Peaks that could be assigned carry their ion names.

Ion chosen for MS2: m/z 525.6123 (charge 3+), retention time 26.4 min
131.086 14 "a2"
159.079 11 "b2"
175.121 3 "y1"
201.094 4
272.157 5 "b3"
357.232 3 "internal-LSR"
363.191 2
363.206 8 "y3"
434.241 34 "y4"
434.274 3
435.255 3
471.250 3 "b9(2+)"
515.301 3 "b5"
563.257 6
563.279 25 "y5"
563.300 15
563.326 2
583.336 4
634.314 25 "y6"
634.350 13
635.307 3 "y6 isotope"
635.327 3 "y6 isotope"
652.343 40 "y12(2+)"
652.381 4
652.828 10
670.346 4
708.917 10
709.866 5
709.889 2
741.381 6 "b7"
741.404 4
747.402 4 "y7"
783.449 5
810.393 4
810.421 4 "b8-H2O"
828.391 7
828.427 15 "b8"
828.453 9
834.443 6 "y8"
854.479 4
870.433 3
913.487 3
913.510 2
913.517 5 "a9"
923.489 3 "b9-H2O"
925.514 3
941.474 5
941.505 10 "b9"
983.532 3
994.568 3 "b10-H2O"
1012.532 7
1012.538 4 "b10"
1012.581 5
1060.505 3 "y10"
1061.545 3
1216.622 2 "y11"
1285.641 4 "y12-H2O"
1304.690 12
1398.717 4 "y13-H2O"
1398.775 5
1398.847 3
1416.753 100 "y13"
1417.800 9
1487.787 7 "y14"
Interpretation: SALSRPESLAEATSR
Certainty: 99%
Alternative assignments: none
Mods: none
Formula: C64H111N21O25
Intensity explained: 66%
Backbone bonds with an ion: 12 of 14

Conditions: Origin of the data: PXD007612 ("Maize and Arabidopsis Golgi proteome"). Species in the dataset: Arabidopsis thaliana and Zea mays. Peptides were produced with trypsin as the protease. Acquired on TripleTOF 5600.